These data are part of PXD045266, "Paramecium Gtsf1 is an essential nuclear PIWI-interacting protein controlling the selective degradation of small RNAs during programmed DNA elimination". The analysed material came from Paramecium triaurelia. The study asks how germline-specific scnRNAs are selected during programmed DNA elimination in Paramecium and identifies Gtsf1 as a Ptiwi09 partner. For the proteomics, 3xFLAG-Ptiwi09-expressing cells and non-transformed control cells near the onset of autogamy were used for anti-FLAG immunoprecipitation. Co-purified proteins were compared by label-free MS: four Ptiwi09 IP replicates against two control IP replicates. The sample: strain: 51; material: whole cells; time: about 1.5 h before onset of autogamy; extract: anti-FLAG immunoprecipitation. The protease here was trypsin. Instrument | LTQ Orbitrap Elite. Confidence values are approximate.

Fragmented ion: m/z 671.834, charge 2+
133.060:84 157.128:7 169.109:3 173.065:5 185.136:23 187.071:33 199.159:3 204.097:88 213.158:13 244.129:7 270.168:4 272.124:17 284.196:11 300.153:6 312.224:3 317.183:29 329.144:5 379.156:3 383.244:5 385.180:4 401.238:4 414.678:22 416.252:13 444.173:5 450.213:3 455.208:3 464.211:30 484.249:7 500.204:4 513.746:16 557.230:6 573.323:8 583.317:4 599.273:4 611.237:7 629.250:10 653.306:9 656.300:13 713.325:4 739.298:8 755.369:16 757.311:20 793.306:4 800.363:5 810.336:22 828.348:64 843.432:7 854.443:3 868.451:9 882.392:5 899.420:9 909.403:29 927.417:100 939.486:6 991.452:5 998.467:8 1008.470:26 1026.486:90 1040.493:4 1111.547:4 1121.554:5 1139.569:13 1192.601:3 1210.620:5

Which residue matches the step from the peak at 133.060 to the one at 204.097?
Here the gap is 71.037, a match for alanine (A) with its residue mass of 71.037.

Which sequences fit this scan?
DGVGDGQQAVVLAN
Posterior probability: 0.99

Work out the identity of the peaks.
133.060 y1, 204.097 y2, 317.183 y3, 416.252 y4, 272.124 b3, 329.144 b4, 444.173 b5, 629.250 b7, 757.311 b8, 828.348 b9, 927.417 b10, 1026.486 b11, 1139.569 b12, 1210.620 b13, 187.071 y2-NH3, 300.153 y3-NH3, 611.237 b7-H2O, 739.298 b8-H2O, 810.336 b9-H2O, 909.403 b10-H2O, 1008.470 b11-H2O, 1121.554 b12-H2O, 1192.601 b13-H2O, 244.129 a3, 899.420 a10, 213.158 int. VL, 284.196 int. VLA, 385.180 int. GQQA

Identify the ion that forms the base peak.
That's b10 at m/z 927.417, in other words the first 10 residues (DGVGDGQQAV), charge 1+.

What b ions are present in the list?
b3, b4, b5, b7, b8, b9, b10, b11, b12 and b13.